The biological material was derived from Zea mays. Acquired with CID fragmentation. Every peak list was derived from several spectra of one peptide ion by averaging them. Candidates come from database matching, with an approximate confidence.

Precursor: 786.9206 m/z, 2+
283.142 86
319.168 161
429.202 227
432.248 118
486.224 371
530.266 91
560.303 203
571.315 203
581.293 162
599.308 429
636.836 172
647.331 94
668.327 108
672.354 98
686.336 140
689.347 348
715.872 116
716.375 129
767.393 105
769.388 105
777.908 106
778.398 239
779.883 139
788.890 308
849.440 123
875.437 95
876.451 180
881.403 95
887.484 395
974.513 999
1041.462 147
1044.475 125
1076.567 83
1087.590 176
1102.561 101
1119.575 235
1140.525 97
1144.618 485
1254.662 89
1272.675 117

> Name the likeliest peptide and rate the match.
AASAQGISVVEQISGR
Chance of being right: 0.99

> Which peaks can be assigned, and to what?
283.142 -> b4-H2O, 319.168 -> y3, 429.202 -> b5, 432.248 -> y4, 486.224 -> b6, 560.303 -> y5, 571.315 -> a7, 581.293 -> b7-H2O, 599.308 -> b7, 636.836 -> y12++, 668.327 -> b8-H2O, 672.354 -> y13++, 686.336 -> b8, 689.347 -> y6, 715.872 -> y14++, 716.375 -> y14++ isotope, 767.393 -> b9-H2O, 777.908 -> precursor-H2O++, 778.398 -> precursor-NH3++, 887.484 -> y8, 974.513 -> y9, 1087.590 -> y10, 1144.618 -> y11, 1254.662 -> b13, 1272.675 -> y12

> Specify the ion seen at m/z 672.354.
The peak at m/z 672.354 comes from y13++, that is, the last 13 residues (AQGISVVEQISGR), charge 2+.